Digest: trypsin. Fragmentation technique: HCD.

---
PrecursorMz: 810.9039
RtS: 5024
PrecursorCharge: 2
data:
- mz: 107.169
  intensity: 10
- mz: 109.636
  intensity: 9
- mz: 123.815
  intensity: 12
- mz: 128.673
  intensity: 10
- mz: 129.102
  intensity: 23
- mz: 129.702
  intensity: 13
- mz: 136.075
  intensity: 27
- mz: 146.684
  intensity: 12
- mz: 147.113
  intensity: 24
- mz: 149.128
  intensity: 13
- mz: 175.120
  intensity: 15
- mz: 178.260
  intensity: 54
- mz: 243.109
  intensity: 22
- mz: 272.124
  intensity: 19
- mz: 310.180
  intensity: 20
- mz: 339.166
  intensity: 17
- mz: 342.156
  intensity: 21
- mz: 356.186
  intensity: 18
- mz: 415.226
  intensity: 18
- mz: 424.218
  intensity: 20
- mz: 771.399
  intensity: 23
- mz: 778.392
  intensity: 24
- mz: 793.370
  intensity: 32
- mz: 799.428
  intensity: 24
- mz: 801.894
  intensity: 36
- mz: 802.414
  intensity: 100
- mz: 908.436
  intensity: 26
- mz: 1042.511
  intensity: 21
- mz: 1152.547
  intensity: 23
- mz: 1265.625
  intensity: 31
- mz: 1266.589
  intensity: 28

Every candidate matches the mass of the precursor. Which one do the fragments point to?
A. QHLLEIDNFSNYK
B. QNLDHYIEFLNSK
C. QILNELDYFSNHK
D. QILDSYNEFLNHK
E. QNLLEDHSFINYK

E
b and y ions matched: 3 for A, 4 for B, 3 for C, 2 for D and 8 for E.

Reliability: 99%
Peaks accounted for: y1 = 147.113, y2 = 310.180, y3 = 424.218, y6 = 771.399, y9 = 1152.547, y10 = 1265.625, b2 = 243.109, b3 = 356.186, y1-H2O = 129.102, b3-NH3 = 339.166, parent-H2O²⁺ = 801.894, Imm-Y = 136.075